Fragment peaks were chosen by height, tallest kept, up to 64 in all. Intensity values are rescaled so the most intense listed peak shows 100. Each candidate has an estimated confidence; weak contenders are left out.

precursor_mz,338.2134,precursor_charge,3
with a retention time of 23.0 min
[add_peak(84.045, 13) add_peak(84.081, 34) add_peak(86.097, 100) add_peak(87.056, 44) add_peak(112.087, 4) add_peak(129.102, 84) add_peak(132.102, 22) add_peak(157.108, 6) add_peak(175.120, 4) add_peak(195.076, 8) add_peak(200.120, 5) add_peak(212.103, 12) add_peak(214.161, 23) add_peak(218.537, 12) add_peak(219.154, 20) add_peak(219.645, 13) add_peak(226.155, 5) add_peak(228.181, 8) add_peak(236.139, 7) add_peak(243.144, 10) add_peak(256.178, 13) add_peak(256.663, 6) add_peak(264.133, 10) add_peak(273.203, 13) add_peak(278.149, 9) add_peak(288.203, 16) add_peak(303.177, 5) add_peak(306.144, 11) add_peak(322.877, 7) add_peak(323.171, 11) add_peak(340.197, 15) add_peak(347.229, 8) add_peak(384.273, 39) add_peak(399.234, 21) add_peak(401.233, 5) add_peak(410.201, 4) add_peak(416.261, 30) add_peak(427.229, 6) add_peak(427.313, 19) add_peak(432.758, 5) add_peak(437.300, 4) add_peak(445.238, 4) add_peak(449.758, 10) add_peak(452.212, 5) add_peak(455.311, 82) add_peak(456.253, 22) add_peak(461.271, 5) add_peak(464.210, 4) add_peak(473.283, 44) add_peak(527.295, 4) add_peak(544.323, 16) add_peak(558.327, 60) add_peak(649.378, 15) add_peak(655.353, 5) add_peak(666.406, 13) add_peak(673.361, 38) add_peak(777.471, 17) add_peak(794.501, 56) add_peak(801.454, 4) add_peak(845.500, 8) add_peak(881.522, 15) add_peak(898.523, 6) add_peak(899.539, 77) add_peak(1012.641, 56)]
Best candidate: RVKAPNKSL
P(correct): 0.99
Theoretical neutral mass: 1011.6189 Da | Intensity explained: 48% | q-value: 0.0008 | Source protein: U4/U6.U5 tri-snRNP-associated protein 1 (SART1, O43290) | Order not shown by the fragments: R1-V2
Interpreted peaks:
132.10 y1+
347.23 y3+
461.27 y4+
558.33 y5+
256.18 b2+
384.27 b3+
455.31 b4+
666.41 b6+
794.50 b7+
881.52 b8+
437.30 b4-H2O+
219.15 b4-H2O++
219.65 b4-NH3++
649.38 b6-NH3+
777.47 b7-NH3+
432.76 b8-NH3++
228.18 a2+
427.31 a4+
427.23 PNKS internal
84.08 immonium K-NH3
86.10 immonium L/I
87.06 immonium N
112.09 immonium R-NH3
Further peaks fit a co-eluting peptide: NPKEAGQRL [z=3] - b2+ 212.10, y2+ 288.20, b3+ 340.20, y3+ 416.26, y4+ 473.28, y5+ 544.32, y6+ 673.36, y7+ 801.45

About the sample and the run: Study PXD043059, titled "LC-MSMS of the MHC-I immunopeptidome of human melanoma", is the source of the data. Organism: Homo sapiens. Experimental condition: extract: MHC class I immunoprecipitated peptides. Data were acquired on peptides that had not been treated with a protease. MS/MS acquired on orbitrap.